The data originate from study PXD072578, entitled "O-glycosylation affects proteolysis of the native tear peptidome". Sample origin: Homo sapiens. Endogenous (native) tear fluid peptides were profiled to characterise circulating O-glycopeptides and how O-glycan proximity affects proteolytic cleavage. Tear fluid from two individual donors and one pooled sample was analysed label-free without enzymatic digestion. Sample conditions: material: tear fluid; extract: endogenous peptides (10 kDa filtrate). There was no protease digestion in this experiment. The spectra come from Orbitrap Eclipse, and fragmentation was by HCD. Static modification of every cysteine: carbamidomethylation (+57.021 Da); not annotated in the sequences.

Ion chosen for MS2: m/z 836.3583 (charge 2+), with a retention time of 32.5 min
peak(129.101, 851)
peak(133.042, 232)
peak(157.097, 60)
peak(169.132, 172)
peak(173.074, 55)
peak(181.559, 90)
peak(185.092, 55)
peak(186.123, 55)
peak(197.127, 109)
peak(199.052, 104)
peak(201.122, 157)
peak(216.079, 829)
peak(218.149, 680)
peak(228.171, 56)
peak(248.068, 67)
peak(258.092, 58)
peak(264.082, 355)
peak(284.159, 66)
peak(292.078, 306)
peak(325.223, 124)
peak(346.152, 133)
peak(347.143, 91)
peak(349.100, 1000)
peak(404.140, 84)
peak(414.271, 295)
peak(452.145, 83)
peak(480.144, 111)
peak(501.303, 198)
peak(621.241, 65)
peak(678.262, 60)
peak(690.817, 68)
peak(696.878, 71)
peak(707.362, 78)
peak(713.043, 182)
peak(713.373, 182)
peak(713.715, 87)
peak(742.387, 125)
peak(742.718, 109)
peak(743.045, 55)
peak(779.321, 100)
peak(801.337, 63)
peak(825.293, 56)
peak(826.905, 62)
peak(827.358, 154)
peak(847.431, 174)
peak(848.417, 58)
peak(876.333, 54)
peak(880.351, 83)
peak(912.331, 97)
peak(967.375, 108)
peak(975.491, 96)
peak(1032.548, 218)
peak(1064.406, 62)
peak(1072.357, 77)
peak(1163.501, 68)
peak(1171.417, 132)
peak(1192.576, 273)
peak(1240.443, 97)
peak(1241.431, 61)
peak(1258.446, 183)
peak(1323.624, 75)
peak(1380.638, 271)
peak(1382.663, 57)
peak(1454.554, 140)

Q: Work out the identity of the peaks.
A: 349.10 is b3, 218.15 is y2, 264.08 is a2, 292.08 is b2, 414.27 is y4, 1192.58 is y11, 1380.64 is y13, 133.04 is a1, 1032.55 is y10, 501.30 is y5, 1258.45 is b11, 847.43 is y8, 169.13 is internal-PV-CO, 201.12 is y2-NH3, 827.36 is precursor-H2O^2+, 1454.55 is b13, 346.15 is internal-CGK, 1171.42 is b10, 742.39 is y7-H2O, 325.22 is internal-PVK, 480.14 is b4, 197.13 is internal-PV, 912.33 is b8, 1240.44 is b11-H2O, 404.14 is b7-H2O^2+, 452.15 is a4, 1072.36 is b9, 1323.62 is y12, 690.82 is y13^2+, 248.07 is internal-SC, 284.16 is internal-VSP, 1241.43 is b11-NH3, 678.26 is b12^2+, 157.10 is internal-SP-CO, 825.29 is b7, 228.17 is internal-VK, 185.09 is internal-SP, 186.12 is internal-GK

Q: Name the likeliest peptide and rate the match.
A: CMGMCGKSCVSPVKA
Reliability: confident, 99%